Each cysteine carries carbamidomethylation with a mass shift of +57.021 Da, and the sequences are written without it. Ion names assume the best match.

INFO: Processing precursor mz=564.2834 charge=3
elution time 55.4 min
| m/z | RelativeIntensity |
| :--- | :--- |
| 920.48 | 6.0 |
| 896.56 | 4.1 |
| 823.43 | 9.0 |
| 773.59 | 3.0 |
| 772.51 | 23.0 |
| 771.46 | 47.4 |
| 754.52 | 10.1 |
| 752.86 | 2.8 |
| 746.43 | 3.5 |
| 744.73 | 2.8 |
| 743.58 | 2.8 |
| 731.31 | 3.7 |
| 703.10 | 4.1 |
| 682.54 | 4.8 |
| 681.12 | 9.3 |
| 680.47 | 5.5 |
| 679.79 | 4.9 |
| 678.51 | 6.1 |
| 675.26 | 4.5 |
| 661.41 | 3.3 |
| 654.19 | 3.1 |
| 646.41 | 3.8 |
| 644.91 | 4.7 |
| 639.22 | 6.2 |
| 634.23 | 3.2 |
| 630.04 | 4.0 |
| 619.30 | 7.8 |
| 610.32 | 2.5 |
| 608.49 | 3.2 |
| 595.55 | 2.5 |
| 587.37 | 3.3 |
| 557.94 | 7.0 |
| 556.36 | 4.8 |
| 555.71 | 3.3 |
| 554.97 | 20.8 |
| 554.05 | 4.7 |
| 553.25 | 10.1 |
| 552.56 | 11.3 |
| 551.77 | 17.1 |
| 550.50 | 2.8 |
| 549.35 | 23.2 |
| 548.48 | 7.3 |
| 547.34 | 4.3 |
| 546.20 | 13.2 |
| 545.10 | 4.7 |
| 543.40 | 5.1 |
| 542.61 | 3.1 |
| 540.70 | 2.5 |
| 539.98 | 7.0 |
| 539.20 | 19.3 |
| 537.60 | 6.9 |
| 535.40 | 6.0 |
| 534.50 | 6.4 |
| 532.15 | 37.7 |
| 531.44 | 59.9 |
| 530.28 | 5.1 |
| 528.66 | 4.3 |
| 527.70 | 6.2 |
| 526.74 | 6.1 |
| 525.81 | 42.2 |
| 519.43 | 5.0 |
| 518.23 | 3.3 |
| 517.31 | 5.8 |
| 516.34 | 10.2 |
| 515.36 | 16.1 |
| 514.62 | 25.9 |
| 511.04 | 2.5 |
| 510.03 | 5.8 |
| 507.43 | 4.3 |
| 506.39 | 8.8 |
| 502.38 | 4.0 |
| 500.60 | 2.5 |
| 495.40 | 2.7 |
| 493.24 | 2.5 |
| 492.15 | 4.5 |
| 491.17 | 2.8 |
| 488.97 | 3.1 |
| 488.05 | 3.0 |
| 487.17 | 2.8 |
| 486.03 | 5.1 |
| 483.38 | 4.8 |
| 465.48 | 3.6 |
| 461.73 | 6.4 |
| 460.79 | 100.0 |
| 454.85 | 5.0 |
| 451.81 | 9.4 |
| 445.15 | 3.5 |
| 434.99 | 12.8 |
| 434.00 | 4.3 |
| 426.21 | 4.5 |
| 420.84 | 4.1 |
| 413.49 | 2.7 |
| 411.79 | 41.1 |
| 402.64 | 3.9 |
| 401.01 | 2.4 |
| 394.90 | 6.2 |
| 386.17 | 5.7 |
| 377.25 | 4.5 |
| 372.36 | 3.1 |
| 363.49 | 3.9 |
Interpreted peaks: 823.43 = y7+ | 920.48 = y8+ +P | 460.79 = y8++ | 771.46 = b7+ | 434.99 = b8++ +P | 451.81 = y8-H2O++ | 411.79 = y8-H3PO4++ or y7++ | 531.44 = precursor-H3PO4+++ | 772.51 = b7+ isotope
Call: YPRPASVPPSPSLS[Phospho]R, probability 0.60; or YPRPASVPPSPS[Phospho]LSR, probability 0.20; or YPRPASVPPS[Phospho]PSLSR, probability 0.10
Same sequence; the site is what is uncertain.
Protein: Glycogen [starch] synthase, muscle (Gys1, Q9Z1E4)
Taxon: Mus musculus
Observed mass: 1689.828 Da

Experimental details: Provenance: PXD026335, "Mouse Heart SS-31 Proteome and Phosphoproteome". The sample material stems from Mus musculus. The sample: material: heart; extract: phosphopeptide enrichment (Fe-IMAC); method: LTQ Orbitrap Velos, CID ion trap MS/MS. Digest: trypsin. The data were collected using CID fragmentation. Expect fragment mass errors of up to 0.5 m/z.